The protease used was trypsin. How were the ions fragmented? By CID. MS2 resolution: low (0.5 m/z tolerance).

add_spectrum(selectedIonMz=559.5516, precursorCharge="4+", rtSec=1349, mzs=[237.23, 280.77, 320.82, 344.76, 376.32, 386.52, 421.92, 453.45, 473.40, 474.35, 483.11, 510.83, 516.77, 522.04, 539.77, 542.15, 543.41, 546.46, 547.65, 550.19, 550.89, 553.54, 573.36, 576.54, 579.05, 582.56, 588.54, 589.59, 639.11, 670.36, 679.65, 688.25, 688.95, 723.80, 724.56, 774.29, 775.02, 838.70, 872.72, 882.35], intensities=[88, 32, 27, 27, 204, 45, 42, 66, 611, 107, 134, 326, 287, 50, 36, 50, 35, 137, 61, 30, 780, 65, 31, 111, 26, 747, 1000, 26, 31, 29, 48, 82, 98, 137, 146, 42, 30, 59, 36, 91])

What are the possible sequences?
(tmt)-AAMHTYSSPTVATQSPK(tmt) 99%

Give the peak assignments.
b9²⁺ = 588.54, y2 = 473.40, y1 = 376.32, b12²⁺ = 723.80, y2+i = 474.35, b15²⁺ = 882.35, y2²⁺ = 237.23, b11²⁺ or y4 = 688.25, b14²⁺ = 838.70, b8²⁺ = 539.77, y3-NH3 = 543.41, y3²⁺ = 280.77, b10²⁺ = 639.11, y4-H2O = 670.36, b4²⁺ = 320.82, y4²⁺ = 344.76

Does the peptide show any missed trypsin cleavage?
No missed cleavages.